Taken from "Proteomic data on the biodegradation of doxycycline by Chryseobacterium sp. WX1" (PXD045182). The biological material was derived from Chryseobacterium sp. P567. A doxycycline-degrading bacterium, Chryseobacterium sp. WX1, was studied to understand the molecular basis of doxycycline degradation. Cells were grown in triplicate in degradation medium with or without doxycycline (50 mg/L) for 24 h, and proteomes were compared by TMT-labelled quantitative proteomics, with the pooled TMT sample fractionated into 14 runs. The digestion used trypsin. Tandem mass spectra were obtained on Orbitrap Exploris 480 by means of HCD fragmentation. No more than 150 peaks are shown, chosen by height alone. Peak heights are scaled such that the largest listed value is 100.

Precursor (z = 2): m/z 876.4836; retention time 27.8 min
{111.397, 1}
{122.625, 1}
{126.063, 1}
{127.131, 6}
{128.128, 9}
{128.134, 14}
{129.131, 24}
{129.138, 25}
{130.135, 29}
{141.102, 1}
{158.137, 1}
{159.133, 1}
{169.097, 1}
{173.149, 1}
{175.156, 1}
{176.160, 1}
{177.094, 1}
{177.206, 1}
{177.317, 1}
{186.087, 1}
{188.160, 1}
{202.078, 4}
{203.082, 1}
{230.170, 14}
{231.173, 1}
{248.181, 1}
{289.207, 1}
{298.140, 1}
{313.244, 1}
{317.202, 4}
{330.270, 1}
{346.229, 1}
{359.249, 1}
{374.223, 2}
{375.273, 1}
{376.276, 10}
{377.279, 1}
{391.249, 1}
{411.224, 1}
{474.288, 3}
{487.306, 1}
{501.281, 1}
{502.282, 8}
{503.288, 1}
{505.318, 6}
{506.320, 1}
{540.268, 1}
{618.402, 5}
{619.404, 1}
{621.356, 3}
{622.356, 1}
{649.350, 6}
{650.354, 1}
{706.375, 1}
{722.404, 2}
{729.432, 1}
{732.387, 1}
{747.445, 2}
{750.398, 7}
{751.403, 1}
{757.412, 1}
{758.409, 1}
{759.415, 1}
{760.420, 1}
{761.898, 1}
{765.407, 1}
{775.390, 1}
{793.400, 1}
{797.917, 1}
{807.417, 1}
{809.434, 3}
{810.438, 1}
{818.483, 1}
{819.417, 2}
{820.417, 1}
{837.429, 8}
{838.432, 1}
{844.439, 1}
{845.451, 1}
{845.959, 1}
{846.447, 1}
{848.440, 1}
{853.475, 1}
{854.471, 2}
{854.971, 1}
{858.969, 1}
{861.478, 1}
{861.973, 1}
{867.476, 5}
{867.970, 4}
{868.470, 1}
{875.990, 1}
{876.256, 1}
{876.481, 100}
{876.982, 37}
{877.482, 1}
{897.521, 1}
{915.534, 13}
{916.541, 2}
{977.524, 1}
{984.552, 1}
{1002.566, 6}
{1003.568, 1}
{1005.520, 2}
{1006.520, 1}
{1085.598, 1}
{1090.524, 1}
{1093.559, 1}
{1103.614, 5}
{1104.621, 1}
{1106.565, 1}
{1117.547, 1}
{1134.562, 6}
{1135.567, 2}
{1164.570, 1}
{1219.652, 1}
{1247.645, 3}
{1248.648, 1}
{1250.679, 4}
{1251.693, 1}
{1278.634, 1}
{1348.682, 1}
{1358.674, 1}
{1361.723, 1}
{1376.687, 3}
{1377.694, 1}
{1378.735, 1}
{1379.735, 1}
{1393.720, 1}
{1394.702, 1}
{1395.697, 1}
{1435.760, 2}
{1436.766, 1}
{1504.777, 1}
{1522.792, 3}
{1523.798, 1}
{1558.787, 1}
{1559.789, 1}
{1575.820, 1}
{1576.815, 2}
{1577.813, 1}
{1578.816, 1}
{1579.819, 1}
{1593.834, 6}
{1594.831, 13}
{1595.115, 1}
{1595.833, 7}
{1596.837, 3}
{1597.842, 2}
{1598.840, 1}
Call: [+229.1629]-SGQFTSPAEIEK[+229.1629]
Assignment confidence: 99%
Not ruled out: none
Elemental formula: C72[13C]8H128N16[15N]2O25; Calculated mass: 1750.9507 Da; Precursor error: +1.1 ppm; Explained intensity: 85%; Cleavages seen: 11 of 11; Protein: SDR family NAD(P)-dependent oxidoreductase (EU348_06880, A0A411DKQ0)
Identified fragments:
mz,ion
876.481,p^2
876.982,p^2 isotope
130.135,reporter ion
129.138,reporter ion
129.131,reporter ion
128.134,reporter ion
230.170,whole tag
915.534,y6
376.276,y1
128.128,reporter ion
837.429,b6
502.282,b3
750.398,b5
127.131,reporter ion
649.350,b4
505.318,y2
1002.566,y7
1134.562,b9
618.402,y3
867.476,p-18^2
1103.614,y8
1250.679,y9
317.202,b1
621.356,a4
1376.687,b11
474.288,a3
1247.645,b10
809.434,a6
374.223,b2
916.541,y6 isotope
1005.520,b8
819.417,b6-18
747.445,y4
1435.760,y11
722.404,a5
1135.567,b9 isotope
838.432,b6 isotope
1106.565,a9
1003.568,y7 isotope
289.207,a1
1104.621,y8 isotope
732.387,b5-18
1377.694,b11 isotope
818.483,y5
298.140,internal PAE
751.403,b5 isotope
1248.648,b10 isotope
1251.693,y9 isotope
619.404,y3 isotope
977.524,a8
1378.735,y10
877.482,p^2 2nd isotope
1436.766,y11 isotope
377.279,y1 isotope
503.288,b3 isotope
897.521,y6-18
650.354,b4 isotope
984.552,y7-18
810.438,a6 isotope
622.356,a4 isotope
506.320,y2 isotope
186.087,internal GQ
1085.598,y8-18
231.173,whole tag isotope
540.268,internal PAEIE
1006.520,b8 isotope
411.224,internal PAEI
1361.723,y10-17
487.306,y2-18
346.229,a2
169.097,internal PA
820.417,b6-18 isotope
1358.674,b11-18
1219.652,a10
1379.735,y10 isotope
141.102,internal PA-28
359.249,y1-17
729.432,y4-18